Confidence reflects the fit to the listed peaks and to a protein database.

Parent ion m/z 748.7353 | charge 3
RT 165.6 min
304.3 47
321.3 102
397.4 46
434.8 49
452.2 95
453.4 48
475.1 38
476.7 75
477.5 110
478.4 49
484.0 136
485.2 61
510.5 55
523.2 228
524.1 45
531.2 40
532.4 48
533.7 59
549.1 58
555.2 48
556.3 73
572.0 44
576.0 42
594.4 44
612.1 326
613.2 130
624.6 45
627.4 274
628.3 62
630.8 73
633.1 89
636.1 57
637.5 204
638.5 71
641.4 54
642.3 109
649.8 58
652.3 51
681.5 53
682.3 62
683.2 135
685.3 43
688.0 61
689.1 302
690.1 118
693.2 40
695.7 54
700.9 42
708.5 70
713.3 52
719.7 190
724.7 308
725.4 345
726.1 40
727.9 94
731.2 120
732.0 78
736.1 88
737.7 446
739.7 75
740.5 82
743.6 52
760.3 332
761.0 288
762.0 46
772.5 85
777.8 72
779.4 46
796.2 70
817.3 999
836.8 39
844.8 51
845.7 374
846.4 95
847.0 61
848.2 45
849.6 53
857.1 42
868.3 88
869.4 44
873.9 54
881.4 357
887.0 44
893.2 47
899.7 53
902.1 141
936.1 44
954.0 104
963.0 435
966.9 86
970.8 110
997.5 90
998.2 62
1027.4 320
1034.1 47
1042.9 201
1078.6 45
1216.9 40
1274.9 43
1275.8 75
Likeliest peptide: (+229.16)-ALAAAPGSPALDLAALGAYC(+57.02)AA
Match probability: 90%
Modified residues: a TMT 6/10/11-plex tag on the N-terminus and carbamidomethylation on C20 | Elemental formula: C97[13C]4H163N24[15N]O30S | Calculated monoisotopic mass: 2243.1823 Da | Mass error: +0.8 ppm | From protein: Narbonolide/10-deoxymethynolide synthase PikA1 (PAPYR_8948, A0ABQ8U9J5) | Residues: 341-362 | Taxon: Paratrimastix pyriformis | Neutral mass: 2243.184 Da | Cleavage: one end was not made by the enzyme
Peak labels: 817.3 b16++ | 963.0 b19++ | 845.7 b17++ | 881.4 b18++ | 725.4 y7 | 760.3 b15++ | 612.1 y6 | 724.7 b14++ | 689.1 b13++ or y14++ | 627.4 b5 | 1042.9 b20++ | 484.0 y4 | 613.2 y6 isotope | 321.3 y3 | 633.1 b12++ | 868.3 b8 | 556.3 b4 | 796.2 y8 | 628.3 b5 isotope | 555.2 y5 | 869.4 b8 isotope

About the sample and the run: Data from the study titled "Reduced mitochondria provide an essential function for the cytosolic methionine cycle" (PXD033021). Sampled organism(s): Paratrimastix pyriformis. Sample conditions: material: cells; tmt channels: differential centrifugation subcellular fractions (LOPIT). Protein cleavage by trypsin. Fragmentation by CID; spectra measured on Orbitrap Fusion. Expect fragment mass errors of up to 0.5 m/z.